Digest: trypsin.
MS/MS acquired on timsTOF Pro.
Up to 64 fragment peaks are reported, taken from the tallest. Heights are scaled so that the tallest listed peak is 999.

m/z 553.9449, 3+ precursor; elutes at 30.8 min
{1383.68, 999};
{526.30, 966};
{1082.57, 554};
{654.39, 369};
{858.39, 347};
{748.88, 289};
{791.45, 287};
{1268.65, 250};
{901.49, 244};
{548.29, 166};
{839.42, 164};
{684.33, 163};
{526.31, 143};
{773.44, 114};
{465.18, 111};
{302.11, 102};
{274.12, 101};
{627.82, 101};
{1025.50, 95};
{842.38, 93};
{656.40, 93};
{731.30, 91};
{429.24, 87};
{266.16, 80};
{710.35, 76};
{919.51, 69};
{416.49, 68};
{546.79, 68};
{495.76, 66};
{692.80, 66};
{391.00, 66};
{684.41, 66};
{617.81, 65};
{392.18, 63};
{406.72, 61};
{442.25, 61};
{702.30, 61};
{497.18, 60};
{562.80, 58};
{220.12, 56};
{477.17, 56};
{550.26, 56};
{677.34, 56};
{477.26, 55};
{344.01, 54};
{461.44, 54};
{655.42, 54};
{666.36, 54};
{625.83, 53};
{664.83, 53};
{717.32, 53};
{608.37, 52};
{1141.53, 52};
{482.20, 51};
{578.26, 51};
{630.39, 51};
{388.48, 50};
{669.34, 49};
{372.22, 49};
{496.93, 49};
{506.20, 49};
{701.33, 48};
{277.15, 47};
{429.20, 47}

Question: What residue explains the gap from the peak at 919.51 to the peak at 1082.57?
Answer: Delta = 163.06; match: tyrosine (Y) (residue mass 163.06).

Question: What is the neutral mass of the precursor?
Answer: Computed: 1658.813 Da. Method: (m/z − 1.00728) × 3.

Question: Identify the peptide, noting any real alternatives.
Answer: YLDWYQHKPGGAPK
Confidence: almost certain, 99%

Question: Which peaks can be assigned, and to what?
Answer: 372.22 (y4); 429.24 (y5); 526.30 (y6); 654.39 (y7); 791.45 (y8); 919.51 (y9); 1082.57 (y10); 1268.65 (y11); 1383.68 (y12); 748.88 (y13(2+)); 392.18 (b3); 578.26 (b4); 266.16 (int(HK)); 465.18 (int(DWY))

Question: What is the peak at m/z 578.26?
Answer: At m/z 578.26 the ion is b4, which denotes the first 4 residues (YLDW), charge 1+.

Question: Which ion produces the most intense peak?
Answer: m/z 1383.68 = y12; the last 12 residues (DWYQHKPGGAPK), charge 1+.

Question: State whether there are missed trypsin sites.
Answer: Count: 0.